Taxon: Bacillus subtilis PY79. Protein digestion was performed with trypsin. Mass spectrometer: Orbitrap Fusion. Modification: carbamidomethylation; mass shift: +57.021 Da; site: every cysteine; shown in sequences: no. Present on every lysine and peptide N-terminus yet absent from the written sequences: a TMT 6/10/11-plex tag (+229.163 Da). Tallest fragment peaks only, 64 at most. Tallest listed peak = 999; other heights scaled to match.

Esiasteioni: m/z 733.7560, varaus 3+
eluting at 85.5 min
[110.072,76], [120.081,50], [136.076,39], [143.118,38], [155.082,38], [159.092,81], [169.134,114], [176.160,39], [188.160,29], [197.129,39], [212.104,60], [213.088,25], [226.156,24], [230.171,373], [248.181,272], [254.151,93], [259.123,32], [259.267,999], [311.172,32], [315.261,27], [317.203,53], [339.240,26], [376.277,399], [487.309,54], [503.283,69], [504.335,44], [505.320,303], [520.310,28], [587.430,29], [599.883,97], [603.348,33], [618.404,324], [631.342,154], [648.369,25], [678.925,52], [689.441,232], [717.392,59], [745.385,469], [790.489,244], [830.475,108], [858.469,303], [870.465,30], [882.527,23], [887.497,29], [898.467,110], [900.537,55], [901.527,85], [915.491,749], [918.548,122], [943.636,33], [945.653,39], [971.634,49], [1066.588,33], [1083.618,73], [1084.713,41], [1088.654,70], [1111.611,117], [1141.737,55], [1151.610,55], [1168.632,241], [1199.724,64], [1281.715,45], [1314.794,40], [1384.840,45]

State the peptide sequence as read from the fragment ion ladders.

The precursor, m/z 733.7560 with charge state 3+, has neutral mass 2198.246 Da.

y ladder, read from the C-terminal end, beginning with water plus a proton (19.018):
y1 376.277: +357.259 = K(+229.16)
y2 505.320: +129.043 = E
y3 618.404: +113.084 = L/I
y4 689.441: +71.037 = A
y5 790.489: +101.048 = T
y6 918.548: +128.059 = Q
y8 1088.654: +170.106 = a gap, perhaps A + V, or G + L/I
Step from the last y ion to MH+: 1110.60 = a gap of unknown composition

Stepping through the b ions from the N-terminus, beginning from a proton (1.007):
b1 317.203: +316.196 = S with the terminal +229.16
b2 503.283: +186.080 = W
b3 631.342: +128.059 = Q
b4 745.385: +114.043 = N
b5 858.469: +113.084 = L/I
b6 915.491: +57.022 = G
b8 1111.611: +196.120 = a gap, perhaps P + V
b9 1168.632: +57.021 = G
b10 1281.715: +113.083 = L/I

These steps get as far as SWQNLG(196.120 Da)GLQTALEK, leaving the gaps open. L stands for leucine or isoleucine, which have the same mass.

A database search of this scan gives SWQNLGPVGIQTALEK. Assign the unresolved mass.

196.120: PV, 196.121 by calculation
The whole peptide comes to 2198.246 Da, against 2198.246 measured.

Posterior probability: 0.99
Peak annotations:
376.277 → y1+
505.320 → y2+
618.404 → y3+
689.441 → y4+
790.489 → y5+
918.548 → y6+
1088.654 → y8+
317.203 → b1+
503.283 → b2+
631.342 → b3+
745.385 → b4+
858.469 → b5+
915.491 → b6+
1111.611 → b8+
1168.632 → b9+
1281.715 → b10+
487.309 → y2-H2O+
900.537 → y6-H2O+
901.527 → y6-NH3+
898.467 → b6-NH3+
1151.610 → b9-NH3+
603.348 → a3+
717.392 → a4+
830.475 → a5+
887.497 → a6+
1083.618 → a8+
155.082 → internal-GP
169.134 → internal-PV-CO
197.129 → internal-PV
254.151 → internal-GPV
311.172 → internal-GPVG
159.092 → immonium W
230.171 → cleaved tag